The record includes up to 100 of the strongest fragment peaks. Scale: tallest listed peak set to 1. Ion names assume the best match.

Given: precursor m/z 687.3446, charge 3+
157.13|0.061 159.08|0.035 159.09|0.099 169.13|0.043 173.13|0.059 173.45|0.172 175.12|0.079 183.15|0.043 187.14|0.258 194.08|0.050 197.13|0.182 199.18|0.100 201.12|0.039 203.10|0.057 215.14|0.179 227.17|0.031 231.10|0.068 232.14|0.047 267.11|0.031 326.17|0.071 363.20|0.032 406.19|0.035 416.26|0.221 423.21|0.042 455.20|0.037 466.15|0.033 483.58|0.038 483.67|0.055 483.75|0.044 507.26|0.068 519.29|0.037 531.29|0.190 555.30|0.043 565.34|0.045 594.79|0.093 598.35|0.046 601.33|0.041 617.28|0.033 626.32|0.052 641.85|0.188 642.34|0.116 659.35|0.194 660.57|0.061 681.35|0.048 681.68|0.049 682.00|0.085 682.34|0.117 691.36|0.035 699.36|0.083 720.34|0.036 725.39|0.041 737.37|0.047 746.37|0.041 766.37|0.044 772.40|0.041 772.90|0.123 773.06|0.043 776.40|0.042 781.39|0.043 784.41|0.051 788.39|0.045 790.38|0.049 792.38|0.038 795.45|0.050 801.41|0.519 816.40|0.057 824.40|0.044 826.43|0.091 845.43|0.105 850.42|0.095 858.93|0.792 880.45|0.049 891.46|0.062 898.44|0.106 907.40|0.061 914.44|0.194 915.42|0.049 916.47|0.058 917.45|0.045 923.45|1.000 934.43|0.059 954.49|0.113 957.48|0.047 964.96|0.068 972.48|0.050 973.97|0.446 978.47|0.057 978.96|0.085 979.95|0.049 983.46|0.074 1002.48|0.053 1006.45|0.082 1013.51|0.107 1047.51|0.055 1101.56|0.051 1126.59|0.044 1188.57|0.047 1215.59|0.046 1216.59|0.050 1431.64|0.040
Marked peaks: 175.12 y1+ +R, 232.14 y2+ +G, 416.26 y4+ +AL, 531.29 y5+ +D, 659.35 y6+ +Q, 845.43 y7+ +W, 423.21 y7++, 916.47 y8+ +A, 1013.51 y9+ +P, 507.26 y9++, 1126.59 y10+ +L, 641.85 y11++ +R, 699.36 y12++ +D, 772.90 y13++ +F, 801.41 y14++ +G, 858.93 y15++ +N[Deamidated], 923.45 y16++ +E, 973.97 y17++ +T, 215.14 b2+ +LT, 934.43 b8+, 1047.51 b9+ +L, 1215.59 b11+ +PA, 914.44 y16-H2O++, 964.96 y17-H2O++, 197.13 b2-H2O+, 326.17 b3-H2O+, 187.14 a2+, 203.10 int. TE-CO, 231.10 int. TE, 159.09 Imm-W, 1216.59 b11+ isotope
ID: LTEN[Deamidated]GFDRLPAWQDALGR
Match confidence: almost certain
Lower-ranked matches: none
PTMs: deamidation on N4
Monoisotopic mass: 2059.0123 Da
Mass error: -0.2 ppm
Matched intensity: 60%
Bonds covered: 16 of 17

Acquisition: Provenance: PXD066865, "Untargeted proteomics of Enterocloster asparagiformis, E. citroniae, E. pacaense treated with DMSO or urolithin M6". Sample conditions: material: cell lysate; treatment: vehicle (DMSO); time: 4 h. Digestion enzyme: trypsin. The mass spectrometer used for acquisition was Orbitrap Fusion.